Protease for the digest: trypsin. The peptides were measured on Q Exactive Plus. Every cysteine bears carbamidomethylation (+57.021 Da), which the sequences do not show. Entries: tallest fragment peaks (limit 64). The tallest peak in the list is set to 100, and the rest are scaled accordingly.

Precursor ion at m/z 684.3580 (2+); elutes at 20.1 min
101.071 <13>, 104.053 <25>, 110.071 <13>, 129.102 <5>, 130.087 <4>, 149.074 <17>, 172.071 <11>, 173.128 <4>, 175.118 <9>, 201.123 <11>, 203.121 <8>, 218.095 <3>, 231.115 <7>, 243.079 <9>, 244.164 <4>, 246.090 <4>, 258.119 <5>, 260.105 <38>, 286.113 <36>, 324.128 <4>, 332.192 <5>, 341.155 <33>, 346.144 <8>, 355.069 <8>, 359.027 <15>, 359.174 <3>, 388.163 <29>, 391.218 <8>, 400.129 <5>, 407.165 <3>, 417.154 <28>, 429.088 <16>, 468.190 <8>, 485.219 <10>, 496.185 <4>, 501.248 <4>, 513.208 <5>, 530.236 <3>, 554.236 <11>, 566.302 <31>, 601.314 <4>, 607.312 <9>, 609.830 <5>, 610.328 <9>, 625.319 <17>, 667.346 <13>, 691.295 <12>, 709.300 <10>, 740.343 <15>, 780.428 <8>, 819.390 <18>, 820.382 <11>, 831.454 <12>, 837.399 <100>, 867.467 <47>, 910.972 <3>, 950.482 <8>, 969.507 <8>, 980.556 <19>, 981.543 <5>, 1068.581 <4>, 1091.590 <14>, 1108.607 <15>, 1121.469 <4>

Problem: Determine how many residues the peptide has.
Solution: The peptide is 12 residues long.

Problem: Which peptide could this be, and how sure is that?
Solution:
1) MQQISLTPHGQK - very high, 99%

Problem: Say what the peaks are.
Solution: 332.192 is y3, 566.302 is y5, 667.346 is y6, 780.428 is y7, 867.467 is y8, 980.556 is y9, 1108.607 is y10, 260.105 is b2, 388.163 is b3, 501.248 is b4, 129.102 is y1-H2O, 130.087 is y1-NH3, 1091.590 is y10-NH3, 609.830 is y11-H2O++, 610.328 is y11-NH3++, 243.079 is b2-NH3, 101.071 is imm. Q, 104.053 is imm. M, 110.071 is imm. H

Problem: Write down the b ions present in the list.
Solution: b2, b3 and b4.

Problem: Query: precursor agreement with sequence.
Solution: Error -0.9 ppm vs. calculated m/z 684.3586.

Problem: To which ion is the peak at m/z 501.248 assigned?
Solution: The peak at m/z 501.248 is assigned to b4, which represents the first 4 residues (MQQI), charge 1+.